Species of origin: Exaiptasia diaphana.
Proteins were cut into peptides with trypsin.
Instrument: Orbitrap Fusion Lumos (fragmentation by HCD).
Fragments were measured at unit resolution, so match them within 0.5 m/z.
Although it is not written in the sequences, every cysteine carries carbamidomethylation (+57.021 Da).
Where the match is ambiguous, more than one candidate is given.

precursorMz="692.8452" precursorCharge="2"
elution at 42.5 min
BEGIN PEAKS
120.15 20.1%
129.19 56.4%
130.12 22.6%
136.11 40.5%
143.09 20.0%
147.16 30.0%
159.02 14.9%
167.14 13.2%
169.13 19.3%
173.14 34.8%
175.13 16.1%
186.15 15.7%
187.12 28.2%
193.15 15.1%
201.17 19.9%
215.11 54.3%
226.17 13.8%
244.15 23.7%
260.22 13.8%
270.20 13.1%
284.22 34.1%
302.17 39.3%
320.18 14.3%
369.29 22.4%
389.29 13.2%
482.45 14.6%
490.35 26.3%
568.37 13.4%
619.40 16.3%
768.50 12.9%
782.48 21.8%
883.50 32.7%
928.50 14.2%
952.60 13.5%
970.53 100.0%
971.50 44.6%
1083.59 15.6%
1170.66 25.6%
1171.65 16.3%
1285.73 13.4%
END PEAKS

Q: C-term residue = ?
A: K = lysine.

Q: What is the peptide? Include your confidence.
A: {"VDSISTYETELK": "99%"}

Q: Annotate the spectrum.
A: 129.19 is y1-18 | 136.11 is imm. Y | 147.16 is y1 | 187.12 is a2 | 215.11 is b2 | 260.22 is y2 | 284.22 is b3-18 | 302.17 is b3 | 389.29 is y3 | 490.35 is y4 | 619.40 is y5 | 782.48 is y6 | 883.50 is y7 | 952.60 is y8-18 | 970.53 is y8 | 971.50 is y8 iso1 | 1083.59 is y9 | 1170.66 is y10 | 1171.65 is y10 iso1 | 1285.73 is y11

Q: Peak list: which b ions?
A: b2 and b3.

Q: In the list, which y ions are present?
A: y1, y2, y3, y4, y5, y6, y7, y8, y9, y10 and y11.

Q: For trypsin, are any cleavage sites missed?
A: No.